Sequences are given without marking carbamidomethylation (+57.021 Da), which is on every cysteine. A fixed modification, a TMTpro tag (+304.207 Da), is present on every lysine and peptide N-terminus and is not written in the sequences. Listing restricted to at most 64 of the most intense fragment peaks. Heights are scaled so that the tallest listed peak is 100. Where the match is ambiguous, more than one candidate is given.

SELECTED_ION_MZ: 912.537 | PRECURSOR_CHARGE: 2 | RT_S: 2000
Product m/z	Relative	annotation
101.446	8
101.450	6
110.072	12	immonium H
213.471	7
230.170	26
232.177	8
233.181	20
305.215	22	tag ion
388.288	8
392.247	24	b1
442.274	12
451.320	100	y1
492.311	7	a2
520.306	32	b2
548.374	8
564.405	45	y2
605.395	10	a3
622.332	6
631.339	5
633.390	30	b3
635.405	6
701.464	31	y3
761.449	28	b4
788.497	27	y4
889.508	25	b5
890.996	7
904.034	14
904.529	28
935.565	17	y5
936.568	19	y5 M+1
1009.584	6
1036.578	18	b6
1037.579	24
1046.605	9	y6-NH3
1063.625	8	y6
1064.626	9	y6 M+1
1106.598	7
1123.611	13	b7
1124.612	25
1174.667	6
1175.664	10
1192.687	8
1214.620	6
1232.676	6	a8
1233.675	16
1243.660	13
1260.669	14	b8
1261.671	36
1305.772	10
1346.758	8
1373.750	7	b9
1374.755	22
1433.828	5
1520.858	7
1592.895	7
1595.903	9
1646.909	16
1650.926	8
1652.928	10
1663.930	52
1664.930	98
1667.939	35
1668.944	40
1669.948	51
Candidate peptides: {"SQLQQFSHIK": 0.99}
Chemical formula: C70[13C]14H136N18[15N]4O22
Matched intensity: 42%
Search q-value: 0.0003
Source protein: Zinc finger CCCH domain-containing protein 4 (ZC3H4, Q9UPT8)
Residues: 954-963
Taxon: Homo sapiens
Neutral mass: 1823.059 Da
Stretches of unproven order: none

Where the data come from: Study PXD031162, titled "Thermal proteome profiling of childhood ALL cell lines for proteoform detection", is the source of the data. Organism: Homo sapiens. The sample: material: cells; health: childhood B cell precursor acute lymphoblastic leukemia; extract: soluble protein after heat treatment; fraction: 57. Proteolysis was carried out with trypsin. The measurements used Q Exactive HF as the mass spectrometer and HCD for fragmentation.